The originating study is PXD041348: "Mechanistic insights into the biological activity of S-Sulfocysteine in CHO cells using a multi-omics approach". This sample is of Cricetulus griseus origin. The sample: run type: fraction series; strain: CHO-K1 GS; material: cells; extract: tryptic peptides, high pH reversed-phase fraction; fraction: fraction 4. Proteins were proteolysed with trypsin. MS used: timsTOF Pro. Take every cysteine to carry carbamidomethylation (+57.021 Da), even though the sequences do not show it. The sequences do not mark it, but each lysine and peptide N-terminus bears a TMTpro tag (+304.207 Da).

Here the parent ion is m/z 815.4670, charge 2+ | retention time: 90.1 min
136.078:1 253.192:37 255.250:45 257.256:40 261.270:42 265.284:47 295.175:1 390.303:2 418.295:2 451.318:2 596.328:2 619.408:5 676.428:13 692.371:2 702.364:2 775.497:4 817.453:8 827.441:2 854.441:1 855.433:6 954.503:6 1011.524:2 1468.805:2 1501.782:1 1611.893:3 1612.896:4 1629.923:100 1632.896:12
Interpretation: ICNYVGPAK, good, 90%
Modifications: only the fixed ones
Formula: C61[13C]14H122N14[15N]4O19S
Precursor error: -0.7 ppm
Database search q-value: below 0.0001
What each peak is:
136.078 1 unassigned
253.192 37 unassigned
255.250 45 unassigned
257.256 40 unassigned
261.270 42 unassigned
265.284 47 unassigned
295.175 1 unassigned
390.303 2 a1
418.295 2 b1
451.318 2 y1
596.328 2 unassigned
619.408 5 y3
676.428 13 y4
692.371 2 b3
702.364 2 unassigned
775.497 4 y5
817.453 8 unassigned
827.441 2 a4
854.441 1 unassigned
855.433 6 b4
954.503 6 b5
1011.524 2 b6
1468.805 2 unassigned
1501.782 1 unassigned
1611.893 3 unassigned
1612.896 4 unassigned
1629.923 100 parent
1632.896 12 unassigned